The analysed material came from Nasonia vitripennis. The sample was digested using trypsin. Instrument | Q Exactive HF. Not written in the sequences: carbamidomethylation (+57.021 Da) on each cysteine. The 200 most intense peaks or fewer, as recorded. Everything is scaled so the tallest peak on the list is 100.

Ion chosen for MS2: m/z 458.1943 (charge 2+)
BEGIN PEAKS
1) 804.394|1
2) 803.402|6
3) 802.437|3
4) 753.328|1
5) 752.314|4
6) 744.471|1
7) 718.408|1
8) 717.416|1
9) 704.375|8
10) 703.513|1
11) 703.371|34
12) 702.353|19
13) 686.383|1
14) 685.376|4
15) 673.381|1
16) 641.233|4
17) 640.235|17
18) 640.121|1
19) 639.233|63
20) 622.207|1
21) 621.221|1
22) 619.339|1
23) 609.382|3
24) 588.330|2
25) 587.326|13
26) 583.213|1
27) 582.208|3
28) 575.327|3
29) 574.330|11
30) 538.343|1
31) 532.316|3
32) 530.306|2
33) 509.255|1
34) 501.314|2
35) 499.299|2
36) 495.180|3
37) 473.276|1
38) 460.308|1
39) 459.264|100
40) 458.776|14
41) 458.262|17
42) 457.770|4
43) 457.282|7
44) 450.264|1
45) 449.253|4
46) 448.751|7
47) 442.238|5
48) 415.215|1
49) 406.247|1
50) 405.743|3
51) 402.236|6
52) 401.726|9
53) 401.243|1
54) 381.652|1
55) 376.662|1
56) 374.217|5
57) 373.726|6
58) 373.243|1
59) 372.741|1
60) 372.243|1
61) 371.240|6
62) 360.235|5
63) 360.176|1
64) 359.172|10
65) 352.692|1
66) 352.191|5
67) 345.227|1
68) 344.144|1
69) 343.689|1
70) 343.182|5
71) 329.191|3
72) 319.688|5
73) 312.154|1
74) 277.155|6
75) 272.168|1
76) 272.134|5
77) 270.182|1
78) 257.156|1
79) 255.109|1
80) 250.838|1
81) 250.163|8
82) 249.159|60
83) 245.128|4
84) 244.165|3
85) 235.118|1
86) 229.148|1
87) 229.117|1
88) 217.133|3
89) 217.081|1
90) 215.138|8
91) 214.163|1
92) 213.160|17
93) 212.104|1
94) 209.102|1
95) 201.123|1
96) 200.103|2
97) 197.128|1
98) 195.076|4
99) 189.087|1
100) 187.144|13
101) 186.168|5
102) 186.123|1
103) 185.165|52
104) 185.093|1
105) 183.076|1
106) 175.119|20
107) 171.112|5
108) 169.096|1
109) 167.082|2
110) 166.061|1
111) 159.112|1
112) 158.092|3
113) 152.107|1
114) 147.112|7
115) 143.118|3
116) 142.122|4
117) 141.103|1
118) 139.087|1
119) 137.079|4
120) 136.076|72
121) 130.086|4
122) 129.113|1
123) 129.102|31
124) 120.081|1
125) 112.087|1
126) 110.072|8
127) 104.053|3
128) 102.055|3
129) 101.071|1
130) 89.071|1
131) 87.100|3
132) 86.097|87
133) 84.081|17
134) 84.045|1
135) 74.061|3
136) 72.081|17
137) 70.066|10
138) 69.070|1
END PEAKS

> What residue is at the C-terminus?
Arginine [R].

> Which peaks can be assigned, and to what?
m/z 175.119: y1 +R
m/z 495.180: y3 +CC
m/z 582.208: y4 +S
m/z 639.233: y5 +G
m/z 752.314: y6 +I
m/z 376.662: y6 2+
m/z 277.155: b2 +YI
m/z 158.092: y1-NH3
m/z 621.221: y5-H2O
m/z 622.207: y5-NH3
m/z 249.159: a2
m/z 143.118: internal IG-CO
m/z 171.112: internal IG
m/z 86.097: imm(L/I)
m/z 112.087: imm(R-NH3)
m/z 129.113: imm(R)
m/z 136.076: imm(Y)
m/z 87.100: imm(L/I) 13C
m/z 137.079: imm(Y) 13C
m/z 250.163: a2 13C
m/z 583.213: y4 13C
m/z 640.235: y5 13C
m/z 641.233: y5 13C2

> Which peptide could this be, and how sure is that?
YIGSCCR
Match confidence: confident

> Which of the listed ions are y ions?
y1, y3, y4, y5 and y6.

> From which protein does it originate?
Hcy-binding domain-containing protein (A0A7M7G745), residues 295 to 301.

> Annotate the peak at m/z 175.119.
m/z 175.119 = y1; the last residue (R), charge 1+.

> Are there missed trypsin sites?
There are none.